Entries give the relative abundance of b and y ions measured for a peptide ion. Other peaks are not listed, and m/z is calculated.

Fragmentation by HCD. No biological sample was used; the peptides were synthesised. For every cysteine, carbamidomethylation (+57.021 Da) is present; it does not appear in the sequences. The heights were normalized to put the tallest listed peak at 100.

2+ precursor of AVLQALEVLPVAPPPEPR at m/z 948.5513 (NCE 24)
171.113 ... 2 "b2"
272.172 ... 10 "y2"
284.197 ... 2 "b3"
412.255 ... 4 "b4"
483.293 ... 12 "b5"
595.320 ... 5 "y5"
596.377 ... 11 "b6"
692.373 ... 58 "y6"
725.419 ... 18 "b7"
763.410 ... 11 "y7"
824.488 ... 37 "b8"
862.478 ... 2 "y8"
937.572 ... 26 "b9"
959.531 ... 100 "y9"
1034.625 ... 1 "b10"
1072.615 ... 28 "y10"
1133.693 ... 2 "b11"
1171.683 ... 12 "y11"
1204.730 ... 4 "b12"
1300.726 ... 12 "y12"
1413.810 ... 6 "y13"
1484.847 ... 4 "y14"

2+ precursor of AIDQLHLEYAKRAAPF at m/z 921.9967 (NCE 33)
166.086 ... 22 "y1"
185.128 ... 29 "b2"
263.139 ... 49 "y2"
300.155 ... 23 "b3"
428.214 ... 86 "b4"
541.298 ... 17 "b5"
561.314 ... 13 "y5"
651.851 ... 46 "y11²⁺"
678.357 ... 37 "b6"
689.409 ... 16 "y6"
719.894 ... 7 "b12²⁺"
755.412 ... 9 "b13²⁺"
760.446 ... 24 "y7"
772.423 ... 18 "y13²⁺"
790.931 ... 28 "b14²⁺"
791.441 ... 43 "b7"
829.936 ... 12 "y14²⁺"
920.484 ... 23 "b8"
923.510 ... 45 "y8"
1052.552 ... 82 "y9"
1083.547 ... 8 "b9"
1165.636 ... 100 "y10"
1302.695 ... 86 "y11"
1415.779 ... 16 "y12"
1580.854 ... 8 "b14"

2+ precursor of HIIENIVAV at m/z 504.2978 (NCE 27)
118.086 ... 11 "y1"
189.123 ... 36 "y2"
251.150 ... 3 "b2"
288.192 ... 3 "y3"
304.164 ... 3 "b5²⁺"
360.706 ... 13 "b6²⁺"
364.234 ... 3 "b3"
410.240 ... 15 "b7²⁺"
445.758 ... 2 "b8²⁺"
493.277 ... 3 "b4"
607.320 ... 44 "b5"
720.404 ... 100 "b6"
819.472 ... 31 "b7"
890.509 ... 10 "b8"

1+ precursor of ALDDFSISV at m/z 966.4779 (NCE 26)
185.128 ... 8 "b2"
205.118 ... 8 "y2"
300.155 ... 9 "b3"
405.234 ... 9 "y4"
415.182 ... 38 "b4"
562.251 ... 53 "b5"
649.283 ... 100 "b6"
762.367 ... 36 "b7"
849.399 ... 18 "b8"

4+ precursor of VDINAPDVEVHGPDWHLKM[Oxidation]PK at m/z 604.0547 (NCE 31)
147.113 ... 2 "y1"
215.103 ... 44 "b2"
244.166 ... 17 "y2"
328.187 ... 7 "b3"
385.223 ... 7 "y6²⁺"
391.201 ... 11 "y3"
442.230 ... 5 "b4"
454.564 ... 5 "y11³⁺"
478.263 ... 38 "y7²⁺"
513.267 ... 7 "b5"
519.296 ... 11 "y4"
563.624 ... 8 "y14³⁺"
584.303 ... 6 "y9²⁺"
601.966 ... 2 "y15³⁺"
612.813 ... 25 "y10²⁺"
632.380 ... 13 "y5"
634.317 ... 100 "y16³⁺"
657.996 ... 19 "y17³⁺"
681.343 ... 36 "y11²⁺"
730.877 ... 16 "y12²⁺"
756.369 ... 2 "b20³⁺"
769.439 ... 4 "y6"
795.398 ... 18 "y13²⁺"
844.932 ... 22 "y14²⁺"
902.446 ... 27 "y15²⁺"
950.972 ... 68 "y16²⁺"
955.518 ... 9 "y7"
986.491 ... 14 "y17²⁺"
1012.005 ... 3 "b18²⁺"
1043.512 ... 9 "y18²⁺"
1167.598 ... 4 "y9"
1224.619 ... 11 "y10"
1361.678 ... 4 "y11"

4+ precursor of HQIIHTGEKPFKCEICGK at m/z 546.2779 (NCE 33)
147.113 ... 95 "y1"
204.134 ... 56 "y2"
266.125 ... 54 "b2"
315.180 ... 73 "b5²⁺"
364.165 ... 78 "y3"
365.703 ... 29 "b6²⁺"
379.209 ... 51 "b3"
383.665 ... 17 "y6²⁺"
430.231 ... 15 "b11³⁺"
447.712 ... 15 "y7²⁺"
458.735 ... 12 "b8²⁺"
472.930 ... 27 "b12³⁺"
477.249 ... 41 "y4"
492.293 ... 100 "b4"
526.273 ... 17 "b13³⁺"
564.273 ... 27 "y14³⁺"
569.287 ... 32 "b14³⁺"
569.773 ... 29 "y9²⁺"
606.292 ... 41 "y5"
629.352 ... 22 "b5"
633.820 ... 20 "y10²⁺"
644.844 ... 15 "b11²⁺"
660.326 ... 20 "b16³⁺"
682.348 ... 15 "y17³⁺"
726.852 ... 51 "y12²⁺"
766.322 ... 85 "y6"
777.376 ... 100 "y13²⁺"
845.906 ... 32 "y14²⁺"
894.417 ... 22 "y7"
1138.538 ... 34 "y9"

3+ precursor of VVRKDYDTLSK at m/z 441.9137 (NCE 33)
147.113 ... 100 "y1"
199.144 ... 12 "b2"
234.145 ... 100 "y2"
299.687 ... 35 "b5²⁺"
347.229 ... 17 "y3"
355.245 ... 8 "b3"
381.219 ... 10 "b6²⁺"
438.732 ... 31 "b7²⁺"
448.277 ... 38 "y4"
483.340 ... 12 "b4"
489.256 ... 18 "b8²⁺"
545.798 ... 8 "b9²⁺"
563.304 ... 72 "y5"
598.367 ... 52 "b5"
612.833 ... 87 "y10²⁺"
726.367 ... 14 "y6"
761.430 ... 8 "b6"
841.394 ... 8 "y7"
876.457 ... 30 "b7"
977.505 ... 10 "b8"

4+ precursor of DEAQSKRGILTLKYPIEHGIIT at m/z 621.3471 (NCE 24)
120.066 ... 77 "y1"
233.150 ... 69 "y2"
245.077 ... 15 "b2"
440.250 ... 15 "y8²⁺"
521.782 ... 15 "y9²⁺"
535.298 ... 100 "b14³⁺"
648.358 ... 8 "b17³⁺"
656.865 ... 15 "b12²⁺"
713.052 ... 69 "b19³⁺"
720.912 ... 31 "b13²⁺"
746.770 ... 8 "y20³⁺"
750.746 ... 100 "b20³⁺"
788.441 ... 23 "b21³⁺"
789.785 ... 23 "y21³⁺"
802.444 ... 15 "b14²⁺"
879.493 ... 15 "y8"

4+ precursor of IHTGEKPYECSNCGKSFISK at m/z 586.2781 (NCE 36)
147.113 ... 33 "y1"
234.145 ... 63 "y2"
251.150 ... 100 "b2"
255.141 ... 1 "b7³⁺"
347.229 ... 15 "y3"
352.198 ... 11 "b3"
383.727 ... 2 "y7²⁺"
409.219 ... 2 "b4"
463.740 ... 6 "b8²⁺"
494.297 ... 10 "y4"
520.763 ... 2 "y9²⁺"
538.262 ... 8 "b5"
559.585 ... 6 "y14³⁺"
564.279 ... 4 "y10²⁺"
581.329 ... 33 "y5"
608.277 ... 3 "b10²⁺"
644.295 ... 12 "y11²⁺"
645.298 ... 3 "y16³⁺"
651.793 ... 2 "b11²⁺"
664.305 ... 5 "y17³⁺"
666.357 ... 2 "b6"
697.987 ... 5 "y18³⁺"
708.814 ... 11 "y12²⁺"
709.424 ... 5 "y6"
766.446 ... 16 "y7"
790.348 ... 11 "y13²⁺"
817.340 ... 2 "b14²⁺"
838.874 ... 24 "y14²⁺"
902.921 ... 2 "y15²⁺"
926.473 ... 13 "b8"
995.953 ... 1 "y17²⁺"
1040.519 ... 4 "y9"
1127.551 ... 7 "y10"
1287.582 ... 5 "y11"
1416.621 ... 4 "y12"

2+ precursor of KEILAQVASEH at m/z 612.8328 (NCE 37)
156.077 ... 100 "y1"
258.145 ... 21 "b2"
285.119 ... 17 "y2"
371.229 ... 25 "b3"
372.151 ... 42 "y3"
427.261 ... 4 "b8²⁺"
443.188 ... 42 "y4"
484.313 ... 10 "b4"
542.257 ... 23 "y5"
555.350 ... 9 "b5"
670.315 ... 9 "y6"
683.409 ... 8 "b6"
741.353 ... 40 "y7"
782.477 ... 6 "b7"
853.514 ... 3 "b8"
854.437 ... 27 "y8"
940.546 ... 3 "b9"
967.521 ... 15 "y9"
1069.589 ... 2 "b10"
1096.563 ... 8 "y10"

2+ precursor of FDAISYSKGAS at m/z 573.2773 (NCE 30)
106.050 ... 5 "y1"
263.103 ... 100 "b2"
334.140 ... 98 "b3"
362.203 ... 19 "y4"
447.224 ... 4 "b4"
449.235 ... 26 "y5"
534.256 ... 3 "b5"
612.299 ... 22 "y6"
699.331 ... 93 "y7"
812.415 ... 19 "y8"
883.452 ... 20 "y9"
969.468 ... 3 "b9"
998.479 ... 8 "y10"
1040.505 ... 2 "b10"

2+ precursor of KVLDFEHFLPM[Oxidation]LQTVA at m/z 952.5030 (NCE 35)
189.123 ... 9 "y2"
228.171 ... 9 "b2"
290.171 ... 4 "y3"
341.255 ... 9 "b3"
418.230 ... 4 "y4"
456.282 ... 17 "b4"
508.764 ... 11 "b8²⁺"
531.314 ... 1 "y5"
565.306 ... 19 "b9²⁺"
603.350 ... 6 "b5"
613.832 ... 19 "b10²⁺"
651.332 ... 1 "y11²⁺"
678.349 ... 5 "y6"
687.350 ... 61 "b11²⁺"
732.393 ... 12 "b6"
743.892 ... 20 "b12²⁺"
775.402 ... 18 "y7"
807.921 ... 16 "b13²⁺"
858.445 ... 8 "b14²⁺"
869.452 ... 20 "b7"
888.455 ... 5 "y15²⁺"
907.979 ... 3 "b15²⁺"
1016.520 ... 38 "b8"
1129.604 ... 100 "b9"
1226.657 ... 2 "b10"
1373.692 ... 4 "b11"
1486.776 ... 3 "b12"

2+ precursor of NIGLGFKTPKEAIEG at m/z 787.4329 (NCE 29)
205.082 ... 12 "y2"
228.134 ... 100 "b2"
285.156 ... 76 "b3"
318.166 ... 8 "y3"
398.240 ... 16 "b4"
455.261 ... 8 "b5"
593.335 ... 8 "b11²⁺"
602.330 ... 8 "b6"
628.854 ... 28 "b12²⁺"
645.359 ... 8 "y12²⁺"
673.869 ... 40 "y13²⁺"
685.396 ... 20 "b13²⁺"
730.425 ... 16 "b7"
743.393 ... 32 "y7"
749.917 ... 24 "b14²⁺"
831.472 ... 24 "b8"
844.441 ... 20 "y8"
972.536 ... 48 "y9"
1119.604 ... 12 "y10"
1176.626 ... 36 "y11"
1185.663 ... 8 "b11"
1256.700 ... 12 "b12"
1289.710 ... 4 "y12"
1346.731 ... 32 "y13"